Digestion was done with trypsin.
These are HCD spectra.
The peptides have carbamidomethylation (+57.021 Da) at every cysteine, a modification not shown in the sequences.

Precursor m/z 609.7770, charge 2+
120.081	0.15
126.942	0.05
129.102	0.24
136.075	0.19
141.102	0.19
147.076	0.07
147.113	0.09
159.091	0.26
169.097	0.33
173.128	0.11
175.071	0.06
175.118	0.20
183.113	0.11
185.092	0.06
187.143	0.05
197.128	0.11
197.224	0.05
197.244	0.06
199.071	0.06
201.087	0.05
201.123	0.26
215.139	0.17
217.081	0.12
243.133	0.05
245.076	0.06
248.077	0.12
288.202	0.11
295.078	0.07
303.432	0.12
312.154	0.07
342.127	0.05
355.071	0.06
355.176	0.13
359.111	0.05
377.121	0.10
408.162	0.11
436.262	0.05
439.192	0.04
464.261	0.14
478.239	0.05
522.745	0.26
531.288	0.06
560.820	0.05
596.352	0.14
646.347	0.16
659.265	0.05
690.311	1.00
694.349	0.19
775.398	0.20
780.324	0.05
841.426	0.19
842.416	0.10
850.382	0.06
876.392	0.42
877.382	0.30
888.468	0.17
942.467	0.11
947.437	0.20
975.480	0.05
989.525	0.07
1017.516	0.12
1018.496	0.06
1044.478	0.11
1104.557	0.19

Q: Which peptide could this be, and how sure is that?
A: {"SSPAWPDEMAK": "99%"}

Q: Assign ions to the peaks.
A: y1-H2O (129.102), a2 (147.076), y1 (147.113), W immonium (159.091), b2 (175.071), y2-NH3 (201.123), internal-PDE (342.127), internal-PAW (355.176), y4 (478.239), y9++ (522.745), y6 (690.311), y7 (876.392), y8 (947.437), y9 (1044.478)

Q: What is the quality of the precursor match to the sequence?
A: The calculated m/z comes out at 609.7766, for an error of +0.6 ppm.